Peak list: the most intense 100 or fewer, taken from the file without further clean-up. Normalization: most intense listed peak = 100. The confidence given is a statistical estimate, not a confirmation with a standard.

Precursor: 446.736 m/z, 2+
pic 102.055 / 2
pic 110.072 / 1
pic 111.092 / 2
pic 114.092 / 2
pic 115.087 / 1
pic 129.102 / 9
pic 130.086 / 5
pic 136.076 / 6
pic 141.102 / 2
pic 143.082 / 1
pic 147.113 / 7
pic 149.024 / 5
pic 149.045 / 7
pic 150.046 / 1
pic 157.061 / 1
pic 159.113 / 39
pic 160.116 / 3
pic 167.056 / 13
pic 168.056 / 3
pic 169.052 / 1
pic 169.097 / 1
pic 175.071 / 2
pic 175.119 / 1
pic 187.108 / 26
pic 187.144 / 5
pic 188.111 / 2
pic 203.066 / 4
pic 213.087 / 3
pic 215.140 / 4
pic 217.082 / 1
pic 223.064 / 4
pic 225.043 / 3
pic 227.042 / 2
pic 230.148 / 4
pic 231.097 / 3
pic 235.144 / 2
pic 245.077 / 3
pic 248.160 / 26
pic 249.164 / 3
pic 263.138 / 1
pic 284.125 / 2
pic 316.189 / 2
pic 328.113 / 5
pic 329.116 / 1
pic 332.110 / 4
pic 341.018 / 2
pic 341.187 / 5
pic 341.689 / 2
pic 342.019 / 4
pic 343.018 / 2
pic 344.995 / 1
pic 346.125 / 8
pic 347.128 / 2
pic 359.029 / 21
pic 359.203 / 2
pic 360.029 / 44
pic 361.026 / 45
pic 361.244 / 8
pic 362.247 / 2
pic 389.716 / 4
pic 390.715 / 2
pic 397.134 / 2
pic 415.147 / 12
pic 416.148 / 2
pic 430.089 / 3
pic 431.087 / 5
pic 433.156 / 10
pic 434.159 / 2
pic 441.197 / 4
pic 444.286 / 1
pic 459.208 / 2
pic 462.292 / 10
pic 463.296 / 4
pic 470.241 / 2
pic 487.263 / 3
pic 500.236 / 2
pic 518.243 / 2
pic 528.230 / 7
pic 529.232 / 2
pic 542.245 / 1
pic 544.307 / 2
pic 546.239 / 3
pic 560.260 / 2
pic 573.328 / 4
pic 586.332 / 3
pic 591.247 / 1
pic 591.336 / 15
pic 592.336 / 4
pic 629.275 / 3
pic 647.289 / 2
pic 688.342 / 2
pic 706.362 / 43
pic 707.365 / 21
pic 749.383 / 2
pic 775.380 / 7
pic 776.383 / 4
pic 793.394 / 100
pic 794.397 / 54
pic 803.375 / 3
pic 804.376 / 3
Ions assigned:
147.113	y1 +K
248.160	y2 +T
361.244	y3 +I
462.292	y4 +T
591.336	y5 +E
706.362	y6 +D
793.394	y7 +S
187.108	b2 +VS
129.102	y1-H2O
130.086	y1-NH3
230.148	y2-H2O
444.286	y4-H2O
573.328	y5-H2O
775.380	y7-H2O
169.097	b2-H2O
284.125	b3-H2O
159.113	a2
175.071	int(SD-CO)
187.144	int(TI-CO)
203.066	int(SD)
213.087	int(ET-H2O)
215.140	int(TI)
217.082	int(DE-CO)
231.097	int(ET)
245.077	int(DE)
316.189	int(TIT)
328.113	int(DET-H2O)
332.110	int(SDE)
346.125	int(DET)
433.156	int(SDET)
459.208	int(DETI)
102.055	Imm-E
160.116	a2 13C
188.111	b2 13C
249.164	y2 13C
329.116	int(DET-H2O) 13C
347.128	int(DET) 13C
362.247	y3 13C
434.159	int(SDET) 13C
463.296	y4 13C
592.336	y5 13C
707.365	y6 13C
776.383	y7-H2O 13C
794.397	y7 13C
Top hit: VSDETITK (confidence 99%)
Modified residues: none
Calculated monoisotopic mass: 891.4549 Da
Matched intensity: 63%
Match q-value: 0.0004
Species: Burkholderia thailandensis
Observed mass: 891.457 Da

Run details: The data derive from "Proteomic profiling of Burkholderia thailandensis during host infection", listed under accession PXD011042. Organisms in this study: Homo sapiens and Burkholderia thailandensis. The study applies BONCAT labelling (azidonorleucine incorporated through an engineered methionyl-tRNA synthetase, then biotin click chemistry and streptavidin enrichment) to Burkholderia thailandensis. It profiles the bacterial proteome during infection of A549 human lung epithelial cells and compares it with bacterial monoculture in LB. Input lysates and enriched eluates were analysed, with three biological replicates per condition for the quantitative comparison. Sample details: extract: total lysate (input); fraction: gel band 10. Proteins were proteolysed with trypsin. Data acquired on Q Exactive.